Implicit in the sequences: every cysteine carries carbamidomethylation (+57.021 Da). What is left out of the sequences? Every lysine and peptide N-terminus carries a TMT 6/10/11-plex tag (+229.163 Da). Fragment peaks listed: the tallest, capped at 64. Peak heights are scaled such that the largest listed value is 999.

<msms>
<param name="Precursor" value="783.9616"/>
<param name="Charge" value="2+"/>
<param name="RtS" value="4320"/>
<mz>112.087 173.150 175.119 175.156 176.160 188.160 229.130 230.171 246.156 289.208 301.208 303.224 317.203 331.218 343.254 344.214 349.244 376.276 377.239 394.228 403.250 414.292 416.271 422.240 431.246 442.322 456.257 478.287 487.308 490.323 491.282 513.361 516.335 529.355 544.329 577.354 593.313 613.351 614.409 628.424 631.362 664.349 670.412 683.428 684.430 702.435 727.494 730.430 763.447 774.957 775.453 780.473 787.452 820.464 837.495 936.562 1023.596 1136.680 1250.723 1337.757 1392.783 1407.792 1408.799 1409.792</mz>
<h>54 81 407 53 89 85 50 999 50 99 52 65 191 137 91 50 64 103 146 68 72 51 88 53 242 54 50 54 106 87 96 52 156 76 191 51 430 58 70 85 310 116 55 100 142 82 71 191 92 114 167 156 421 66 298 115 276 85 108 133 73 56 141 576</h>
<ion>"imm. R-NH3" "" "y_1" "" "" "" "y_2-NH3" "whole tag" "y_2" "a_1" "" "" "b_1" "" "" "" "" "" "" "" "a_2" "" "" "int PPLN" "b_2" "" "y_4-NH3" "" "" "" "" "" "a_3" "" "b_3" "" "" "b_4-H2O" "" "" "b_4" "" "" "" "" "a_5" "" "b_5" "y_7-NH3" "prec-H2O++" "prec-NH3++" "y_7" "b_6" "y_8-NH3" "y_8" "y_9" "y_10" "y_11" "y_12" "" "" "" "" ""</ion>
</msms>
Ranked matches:
1. SNLSVGPPLNLAR | high, 99%
Modified residues: only the fixed ones
Chemical formula: C66[13C]4H120N19[15N]O20
Mass error: -0.4 ppm
Neutral mass: 1565.909 Da
Order not shown by the fragments: P7-L11

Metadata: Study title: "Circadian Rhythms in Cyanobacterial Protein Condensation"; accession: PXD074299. The biological material was derived from Synechococcus elongatus PCC 7942 = FACHB-805. Sample conditions: strain: PCC 7942; time: dusk; extract: insoluble pellet fraction. Enzymatic digestion was performed using trypsin. Acquired on Orbitrap Fusion Lumos with HCD.